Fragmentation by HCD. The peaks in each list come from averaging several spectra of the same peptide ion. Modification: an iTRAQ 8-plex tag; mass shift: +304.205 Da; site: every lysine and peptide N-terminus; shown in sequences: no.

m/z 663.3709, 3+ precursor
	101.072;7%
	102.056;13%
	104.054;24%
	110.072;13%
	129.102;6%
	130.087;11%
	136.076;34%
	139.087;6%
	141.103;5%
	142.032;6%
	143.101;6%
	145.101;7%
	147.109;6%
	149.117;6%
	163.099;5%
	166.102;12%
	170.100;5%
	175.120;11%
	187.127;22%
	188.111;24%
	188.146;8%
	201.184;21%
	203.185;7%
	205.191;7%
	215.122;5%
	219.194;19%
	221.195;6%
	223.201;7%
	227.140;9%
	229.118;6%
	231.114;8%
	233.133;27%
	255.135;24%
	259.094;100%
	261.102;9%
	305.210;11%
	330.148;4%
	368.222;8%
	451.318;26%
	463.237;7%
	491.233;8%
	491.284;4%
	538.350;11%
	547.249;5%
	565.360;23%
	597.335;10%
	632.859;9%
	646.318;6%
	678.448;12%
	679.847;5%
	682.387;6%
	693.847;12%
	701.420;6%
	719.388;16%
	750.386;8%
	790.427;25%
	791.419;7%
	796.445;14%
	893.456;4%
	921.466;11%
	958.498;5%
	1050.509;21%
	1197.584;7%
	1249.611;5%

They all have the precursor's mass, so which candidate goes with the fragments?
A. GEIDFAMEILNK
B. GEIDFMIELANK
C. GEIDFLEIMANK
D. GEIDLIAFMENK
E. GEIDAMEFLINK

E, that is, GEIDAMEFLINK. Series b and y, matched ions: 6 for A, 4 for B, 4 for C, 4 for D and 9 for E.

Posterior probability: 99%
Explained peaks: 451.318 (y1); 790.427 (b5); 104.054 (immonium M); 565.360 (y2); 1050.509 (b7); 719.388 (b4); 102.056 (immonium E); 678.448 (y3); 305.210 (intact tag); 921.466 (b6); 791.419 (b5 M+1); 1197.584 (b8); 491.284 (b2)